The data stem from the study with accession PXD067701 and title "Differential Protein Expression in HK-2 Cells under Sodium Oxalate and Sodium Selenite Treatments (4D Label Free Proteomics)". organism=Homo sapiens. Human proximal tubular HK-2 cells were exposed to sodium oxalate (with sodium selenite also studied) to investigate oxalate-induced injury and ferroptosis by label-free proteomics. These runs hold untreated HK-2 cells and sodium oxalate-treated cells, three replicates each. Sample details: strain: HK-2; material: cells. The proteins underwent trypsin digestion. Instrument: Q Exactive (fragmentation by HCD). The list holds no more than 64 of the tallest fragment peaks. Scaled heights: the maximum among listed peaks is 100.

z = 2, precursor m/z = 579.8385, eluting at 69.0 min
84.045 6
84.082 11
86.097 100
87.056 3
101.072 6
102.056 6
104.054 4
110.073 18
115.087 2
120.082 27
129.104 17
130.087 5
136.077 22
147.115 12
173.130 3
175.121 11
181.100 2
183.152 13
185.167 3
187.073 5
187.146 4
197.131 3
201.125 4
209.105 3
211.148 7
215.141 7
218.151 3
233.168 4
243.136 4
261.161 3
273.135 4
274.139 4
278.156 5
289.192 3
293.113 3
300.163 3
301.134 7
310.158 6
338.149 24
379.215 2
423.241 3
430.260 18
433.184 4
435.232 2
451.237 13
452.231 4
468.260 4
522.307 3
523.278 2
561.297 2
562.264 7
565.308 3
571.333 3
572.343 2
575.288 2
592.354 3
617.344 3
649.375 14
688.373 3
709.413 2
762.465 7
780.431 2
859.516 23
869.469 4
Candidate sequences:
#1 ADIPLGFGVAAK (confidence 99%)
Formula: C54H87N13O15
Calculated monoisotopic mass: 1157.6445 Da
Precursor mass error: +15.5 ppm
Explained intensity: 54%
Cleavages seen: 8 of 11
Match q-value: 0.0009
Taxon: Homo sapiens
Measured neutral mass: 1157.662 Da
What each peak is:
- L/I immonium, 86.097
- F immonium, 120.082
- y9, 859.516
- y9^2+, 430.260
- y1-H2O, 129.104
- y7, 649.375
- IP-CO internal, 183.152
- y1, 147.115
- K-NH3 immonium, 84.082
- y8, 762.465
- IP internal, 211.148
- b2, 187.073
- y1-NH3, 130.087
- y2-NH3, 201.125
- b3, 300.163
- y3, 289.192
- y2, 218.151
- parent-NH3^2+, 571.333
- y6, 592.354